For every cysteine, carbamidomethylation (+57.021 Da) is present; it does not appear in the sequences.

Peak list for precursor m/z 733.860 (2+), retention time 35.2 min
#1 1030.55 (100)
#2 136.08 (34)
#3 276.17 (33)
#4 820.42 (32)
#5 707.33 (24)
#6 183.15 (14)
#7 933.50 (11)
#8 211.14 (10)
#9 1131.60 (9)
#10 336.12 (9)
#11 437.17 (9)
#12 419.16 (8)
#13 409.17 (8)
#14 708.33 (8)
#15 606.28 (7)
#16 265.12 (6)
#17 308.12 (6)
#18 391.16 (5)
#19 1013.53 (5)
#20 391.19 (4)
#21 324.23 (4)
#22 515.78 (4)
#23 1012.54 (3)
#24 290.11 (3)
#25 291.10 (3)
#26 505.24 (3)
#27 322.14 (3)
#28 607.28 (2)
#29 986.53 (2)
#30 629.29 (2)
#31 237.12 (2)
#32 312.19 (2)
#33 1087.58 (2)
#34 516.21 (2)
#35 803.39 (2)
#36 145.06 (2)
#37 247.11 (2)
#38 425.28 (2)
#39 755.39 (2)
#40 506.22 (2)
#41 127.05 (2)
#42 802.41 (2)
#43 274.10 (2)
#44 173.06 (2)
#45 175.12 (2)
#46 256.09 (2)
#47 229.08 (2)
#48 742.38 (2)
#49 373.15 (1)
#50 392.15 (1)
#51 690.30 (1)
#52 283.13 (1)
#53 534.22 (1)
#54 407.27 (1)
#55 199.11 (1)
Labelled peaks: 175.12 (y1 +R) | 276.17 (y2 +T) | 391.19 (y3 +D) | 505.24 (y4 +N) | 606.28 (y5 +T) | 707.33 (y6 +T) | 820.42 (y7 +L) | 933.50 (y8 +I) | 1030.55 (y9 +P) | 515.78 (y9++) | 1131.60 (y10 +T) | 173.06 (b2 +DG) | 336.12 (b3 +Y) | 437.17 (b4 +T) | 534.22 (b5 +P) | 690.30 (y6-NH3) | 802.41 (y7-H2O) | 803.39 (y7-NH3) | 1012.54 (y9-H2O) | 1013.53 (y9-NH3) | 419.16 (b4-H2O) | 516.21 (b5-H2O) | 629.29 (b6-H2O) | 742.38 (b7-H2O) | 145.06 (a2) | 308.12 (a3) | 409.17 (a4) | 506.22 (a5) | 183.15 (internal PI-CO) | 199.11 (internal TP) | 211.14 (internal PI) | 237.12 (internal YT-CO) | 247.11 (internal YT-H2O) | 265.12 (internal YT) | 312.19 (internal TPI) | 322.14 (internal GYT) | 324.23 (internal PIL) | 425.28 (internal TPIL) | 136.08 (Imm-Y)
Sequence: DGYTPILTTNDTR - 99%
Explained intensity: 91%
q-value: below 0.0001
Protein match: Chitinase ChiA (chiA, A5FB63)
Position in protein: 1183-1195
Observed mass: 1465.705 Da
Residues the ladder does not order: D1-G2

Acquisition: organism=Flavobacterium johnsoniae UW101. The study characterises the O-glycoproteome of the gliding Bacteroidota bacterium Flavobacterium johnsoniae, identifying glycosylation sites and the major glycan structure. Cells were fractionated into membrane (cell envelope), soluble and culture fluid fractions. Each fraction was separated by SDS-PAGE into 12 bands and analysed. Sample details: strain: UW101; extract: SDS-PAGE gel bands, trypsin digest. Proteins were proteolysed with trypsin. What were the spectra measured on? Orbitrap Fusion Lumos.